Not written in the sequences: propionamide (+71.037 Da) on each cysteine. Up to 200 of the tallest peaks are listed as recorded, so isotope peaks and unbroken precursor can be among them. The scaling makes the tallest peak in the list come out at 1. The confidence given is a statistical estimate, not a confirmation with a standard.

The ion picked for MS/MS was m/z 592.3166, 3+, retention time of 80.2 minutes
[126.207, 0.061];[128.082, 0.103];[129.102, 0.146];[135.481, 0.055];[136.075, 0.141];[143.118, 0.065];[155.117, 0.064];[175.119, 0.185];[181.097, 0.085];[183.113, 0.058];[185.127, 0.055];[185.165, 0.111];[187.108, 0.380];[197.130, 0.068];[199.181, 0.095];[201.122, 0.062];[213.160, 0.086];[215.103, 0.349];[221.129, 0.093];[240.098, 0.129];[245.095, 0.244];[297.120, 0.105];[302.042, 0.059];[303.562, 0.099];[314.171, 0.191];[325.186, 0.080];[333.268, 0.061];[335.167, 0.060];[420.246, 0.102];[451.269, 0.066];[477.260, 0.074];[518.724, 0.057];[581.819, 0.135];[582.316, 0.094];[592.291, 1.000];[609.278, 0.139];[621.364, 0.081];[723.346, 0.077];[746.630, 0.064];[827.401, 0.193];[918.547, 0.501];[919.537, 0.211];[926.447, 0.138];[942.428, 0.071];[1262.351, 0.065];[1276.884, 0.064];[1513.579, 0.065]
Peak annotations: 175.119: y1 +R, 451.269: y3 +YL, 621.364: y5 +AV, 918.547: y8 +PSL, 581.819: y10²⁺ +PM(+15.99), 215.103: b2 +DV, 314.171: b3 +V, 187.108: a2, 136.075: imm Y, 582.316: y10²⁺ 13C
Interpretation: DVVLADPM(+15.99)PSLAVYLR
Confidence: 90%
Formula: C80H131N19O24S; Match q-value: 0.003; Observed mass: 1773.928 Da

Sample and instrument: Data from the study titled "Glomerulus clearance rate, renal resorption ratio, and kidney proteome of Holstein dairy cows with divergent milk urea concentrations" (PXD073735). Species of origin: Bos taurus. Recorded for this sample: strain: German Holstein; material: kidney cortex and medulla; medium: total mixed ration, 15% crude protein. Digestion: trypsin. The instrument was Q Exactive HF.